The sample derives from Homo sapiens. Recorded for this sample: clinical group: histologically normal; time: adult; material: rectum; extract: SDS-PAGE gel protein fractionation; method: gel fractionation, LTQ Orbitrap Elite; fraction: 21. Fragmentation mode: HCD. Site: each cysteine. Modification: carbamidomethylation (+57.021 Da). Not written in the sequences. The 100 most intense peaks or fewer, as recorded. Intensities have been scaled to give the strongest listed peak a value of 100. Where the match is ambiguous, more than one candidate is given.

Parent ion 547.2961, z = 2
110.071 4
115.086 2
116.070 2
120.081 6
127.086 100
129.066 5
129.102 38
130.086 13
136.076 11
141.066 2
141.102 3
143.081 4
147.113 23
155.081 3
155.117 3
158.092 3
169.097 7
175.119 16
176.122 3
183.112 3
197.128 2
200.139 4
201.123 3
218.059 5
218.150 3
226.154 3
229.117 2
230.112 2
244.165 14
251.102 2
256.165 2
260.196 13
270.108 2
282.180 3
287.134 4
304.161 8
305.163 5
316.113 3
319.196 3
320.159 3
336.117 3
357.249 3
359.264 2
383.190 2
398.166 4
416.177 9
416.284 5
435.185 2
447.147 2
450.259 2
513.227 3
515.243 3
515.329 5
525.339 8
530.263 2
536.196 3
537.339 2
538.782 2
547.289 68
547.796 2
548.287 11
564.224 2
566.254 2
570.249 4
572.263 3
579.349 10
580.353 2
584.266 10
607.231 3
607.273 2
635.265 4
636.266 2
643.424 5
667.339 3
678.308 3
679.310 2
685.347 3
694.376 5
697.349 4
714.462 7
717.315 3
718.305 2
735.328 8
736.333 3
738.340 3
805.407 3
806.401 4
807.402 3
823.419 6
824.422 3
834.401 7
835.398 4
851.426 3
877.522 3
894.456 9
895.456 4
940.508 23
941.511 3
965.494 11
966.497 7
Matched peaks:
129.10  y1-H2O
130.09  y1-NH3
136.08  immonium Y
147.11  y1
183.11  b2-NH3
200.14  b2
260.20  y2
316.11  internal AED
320.16  internal YGV
336.12  internal DYG
359.26  y3
383.19  b4-NH3
416.28  y4
435.19  internal DYGV
515.24  b5
538.78  parent-NH3++
579.35  y5
580.35  y5 isotope
678.31  b6
679.31  b6 isotope
694.38  y6
717.32  b7-H2O
718.31  b7-NH3
735.33  b7
736.33  b7 isotope
805.41  y7-H2O
806.40  a8
807.40  a8 isotope
823.42  y7
824.42  y7 isotope
834.40  b8
835.40  b8 isotope
894.46  y8
895.46  y8 isotope
965.49  y9
966.50  y9 isotope
Call: KAAEDYGVIK, probability 0.99
Modifications: none; Molecular formula: C49H80N12O16; Precursor mass error: -3.5 ppm; From protein: Transgelin (TAGLN, Q01995); Species: Homo sapiens; Neutral mass: 1092.578 Da